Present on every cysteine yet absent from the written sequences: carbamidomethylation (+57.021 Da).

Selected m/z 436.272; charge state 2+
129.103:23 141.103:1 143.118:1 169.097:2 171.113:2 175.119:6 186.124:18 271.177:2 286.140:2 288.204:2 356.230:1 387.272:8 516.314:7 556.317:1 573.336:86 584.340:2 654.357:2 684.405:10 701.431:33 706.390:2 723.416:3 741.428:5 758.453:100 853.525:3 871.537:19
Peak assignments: {"y1 +R": 175.119, "y2 +I": 288.204, "y3 +V": 387.272, "y4 +E": 516.314, "y5 +G": 573.336, "y6 +K": 701.431, "y7 +G": 758.453, "b2 +IG": 171.113, "b4 +KG": 356.230, "b6 +EV": 584.340, "y2-NH3": 271.177, "y6-NH3": 684.405, "y7-NH3": 741.428, "a2": 143.118, "precursor": 871.537, "internal GK": 186.124, "internal GEV": 286.140}
Candidates:
  IGKGEVIR (prob. 0.99)
Formula: C38H70N12O11
Theoretical neutral mass: 870.5287 Da
Intensity explained: 89%
Bond coverage: 7 of 7

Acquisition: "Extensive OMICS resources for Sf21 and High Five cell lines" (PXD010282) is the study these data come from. Species in the dataset: Spodoptera frugiperda and Trichoplusia ni. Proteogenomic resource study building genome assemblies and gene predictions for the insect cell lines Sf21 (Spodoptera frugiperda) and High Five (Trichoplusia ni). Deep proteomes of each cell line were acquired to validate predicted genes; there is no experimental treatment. Recorded for this sample: strain: High Five; material: cells; extract: tryptic peptides, high pH reversed-phase prefractionated; method: MaxQuant Andromeda peak list, HCD FTMS. Enzymatic digestion was performed using trypsin. The software merged each recognised isotope cluster into one peak at charge 1.